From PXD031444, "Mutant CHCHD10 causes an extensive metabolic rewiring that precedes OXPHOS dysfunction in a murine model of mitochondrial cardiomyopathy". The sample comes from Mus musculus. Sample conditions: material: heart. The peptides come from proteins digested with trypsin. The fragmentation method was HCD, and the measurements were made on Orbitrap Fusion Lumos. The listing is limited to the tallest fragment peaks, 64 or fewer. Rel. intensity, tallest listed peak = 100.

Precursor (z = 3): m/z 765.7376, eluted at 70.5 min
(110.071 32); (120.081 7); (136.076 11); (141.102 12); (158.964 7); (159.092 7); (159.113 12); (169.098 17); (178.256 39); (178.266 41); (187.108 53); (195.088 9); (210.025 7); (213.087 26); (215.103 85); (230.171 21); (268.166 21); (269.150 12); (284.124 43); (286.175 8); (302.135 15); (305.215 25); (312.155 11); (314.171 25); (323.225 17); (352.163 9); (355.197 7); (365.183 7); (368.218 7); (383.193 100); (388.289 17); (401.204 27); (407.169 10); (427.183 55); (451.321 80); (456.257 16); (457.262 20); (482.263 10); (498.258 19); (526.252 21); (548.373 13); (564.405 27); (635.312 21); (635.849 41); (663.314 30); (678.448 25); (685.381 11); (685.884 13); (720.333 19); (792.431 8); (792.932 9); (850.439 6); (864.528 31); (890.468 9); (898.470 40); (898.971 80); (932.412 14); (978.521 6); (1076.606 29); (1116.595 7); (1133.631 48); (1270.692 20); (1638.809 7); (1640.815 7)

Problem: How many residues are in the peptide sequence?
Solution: 18 amino acid residues.

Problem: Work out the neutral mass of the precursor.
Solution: From (m/z − 1.00728) × 3 we get 2294.191 Da.

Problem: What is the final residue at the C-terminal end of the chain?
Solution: Residue: lysine (K).

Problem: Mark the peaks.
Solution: 451.321 y1 +K[TMTpro], 564.405 y2 +L, 678.448 y3 +N, 864.528 y4 +W, 1076.606 y6 +PD, 1133.631 y7 +G, 1270.692 y8 +H, 635.849 y8(2+), 685.381 y9(2+) +V, 792.431 y11(2+) +VD, 898.470 y13(2+) +PD, 215.103 b2 +VD, 314.171 b3 +V, 401.204 b4 +S, 1116.595 y7-NH3, 383.193 b4-H2O, 482.263 b5-H2O, 187.108 a2, 286.175 a3, 195.088 internal HG, 213.087 internal PD, 284.124 internal DVS-H2O, 302.135 internal DVS, 312.155 internal VPD, 352.163 internal DVH, 407.169 internal HGPD, 427.183 internal PDVD, 526.252 internal PDVDV, 663.314 internal PDVDVH, 110.071 H immonium, 159.092 W immonium, 305.215 whole tag, 685.884 y9(2+) 13C, 792.932 y11(2+) 13C, 898.971 y13(2+) 13C

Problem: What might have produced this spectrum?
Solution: VDVSVPDVDVHGPDWNLK[TMTpro]
Conf.: near certain, 99%

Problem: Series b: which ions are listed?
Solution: b2, b3 and b4.

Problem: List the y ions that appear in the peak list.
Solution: y1, y2, y3, y4, y6, y7, y8, y9, y11 and y13.

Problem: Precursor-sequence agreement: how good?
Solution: The calculated m/z equals 765.7362; accordingly, the error equals +1.8 ppm.